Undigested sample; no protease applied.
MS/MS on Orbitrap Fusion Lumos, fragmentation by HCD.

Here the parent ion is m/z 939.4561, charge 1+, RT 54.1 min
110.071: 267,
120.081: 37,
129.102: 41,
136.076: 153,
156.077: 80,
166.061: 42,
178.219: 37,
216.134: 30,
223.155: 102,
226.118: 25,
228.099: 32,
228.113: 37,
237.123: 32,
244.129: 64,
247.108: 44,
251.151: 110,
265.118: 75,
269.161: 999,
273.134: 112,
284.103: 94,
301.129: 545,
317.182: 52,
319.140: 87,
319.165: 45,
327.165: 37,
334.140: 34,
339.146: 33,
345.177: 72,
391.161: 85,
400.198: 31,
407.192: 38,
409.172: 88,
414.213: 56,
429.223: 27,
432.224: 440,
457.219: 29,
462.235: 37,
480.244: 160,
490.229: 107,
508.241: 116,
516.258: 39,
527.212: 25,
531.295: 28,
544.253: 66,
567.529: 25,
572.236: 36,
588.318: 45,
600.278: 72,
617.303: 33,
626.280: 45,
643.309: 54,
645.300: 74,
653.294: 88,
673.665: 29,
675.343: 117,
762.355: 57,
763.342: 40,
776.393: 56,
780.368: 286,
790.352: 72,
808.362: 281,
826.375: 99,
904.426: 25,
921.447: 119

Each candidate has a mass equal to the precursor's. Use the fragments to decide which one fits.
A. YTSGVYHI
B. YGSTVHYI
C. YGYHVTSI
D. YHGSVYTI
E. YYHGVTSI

The peptide is YTSGVYHI (A).

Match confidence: 99%
Labelled peaks: y2 (269.16) | int(YH) (301.13) | y3 (432.22) | a7 (780.37) | b7 (808.36) | imm(H) (110.07) | a5 (480.24) | imm(Y) (136.08) | precursor-H2O (921.45) | y6 (675.34) | b5 (508.24) | int(YH-CO) (273.13) | y2-H2O (251.15) | b5-H2O (490.23) | b6-H2O (653.29) | b4 (409.17) | b4-H2O (391.16) | b2 (265.12) | b7-H2O (790.35) | int(TSGV) (345.18) | int(SGV) (244.13) | y3-H2O (414.21) | y7 (776.39) | y5 (588.32) | int(SGVY) (407.19) | a2 (237.12) | int(VYH) (400.20) | int(GVYH) (457.22) | y4 (531.30) | int(SGV-H2O) (226.12)